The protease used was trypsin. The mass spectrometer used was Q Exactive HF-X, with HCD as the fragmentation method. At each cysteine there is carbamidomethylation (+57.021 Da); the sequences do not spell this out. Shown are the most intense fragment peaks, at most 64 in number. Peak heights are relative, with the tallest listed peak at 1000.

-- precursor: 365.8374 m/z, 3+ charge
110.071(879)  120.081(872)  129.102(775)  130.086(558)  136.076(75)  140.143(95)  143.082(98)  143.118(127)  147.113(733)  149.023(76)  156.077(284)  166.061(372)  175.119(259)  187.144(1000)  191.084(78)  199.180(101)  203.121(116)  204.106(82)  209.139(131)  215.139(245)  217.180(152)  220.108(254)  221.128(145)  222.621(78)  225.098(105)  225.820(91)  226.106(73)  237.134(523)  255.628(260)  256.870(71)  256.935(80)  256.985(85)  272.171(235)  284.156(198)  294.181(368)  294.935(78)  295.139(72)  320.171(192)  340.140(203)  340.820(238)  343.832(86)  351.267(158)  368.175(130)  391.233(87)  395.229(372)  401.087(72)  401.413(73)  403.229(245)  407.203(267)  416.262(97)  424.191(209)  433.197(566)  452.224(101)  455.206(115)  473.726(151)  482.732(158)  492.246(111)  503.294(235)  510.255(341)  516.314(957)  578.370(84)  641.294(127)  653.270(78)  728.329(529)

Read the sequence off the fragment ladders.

Charge 3+ and m/z 365.8374 put the neutral mass of the precursor at 1094.490 Da.

Stepping through the y ions from the C-terminus, beginning from water plus a proton (19.018):
y1 147.113: +128.095 = K
y2 294.181: +147.068 = F
y3 395.229: +101.048 = T
y4 510.255: +115.026 = D
y5 641.294: +131.039 = M
y6 728.329: +87.035 = S
Between the last y ion and the whole peptide (MH+): 367.17 = unidentified residues

b fragments, read from the N-terminus, starting with one proton (1.007):
b ion 368.175: +367.168 = unidentified residues
b ion 455.206: +87.031 = S

Reading, N- to C-terminus: <367.168>SMDTFK (unresolved stretches are given as masses).

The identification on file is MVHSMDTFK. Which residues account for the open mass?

367.168 Da is MVH, whose residues add up to 367.168.
Its calculated mass is 1094.489 Da, and the precursor gives 1094.490.

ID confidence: firm
Ion assignments: 110.071: H immonium, 120.081: F immonium, 129.102: y1-H2O, 130.086: y1-NH3, 147.113: y1, 203.121: a2, 209.139: internal VH-CO, 225.098: internal HS, 237.134: internal VH, 255.628: y4++, 294.181: y2, 368.175: b3, 395.229: y3, 424.191: y7-H2O++, 433.197: y7++, 455.206: b4, 473.726: y8-H2O++, 482.732: y8++, 492.246: y4-H2O, 510.255: y4, 641.294: y5, 728.329: y6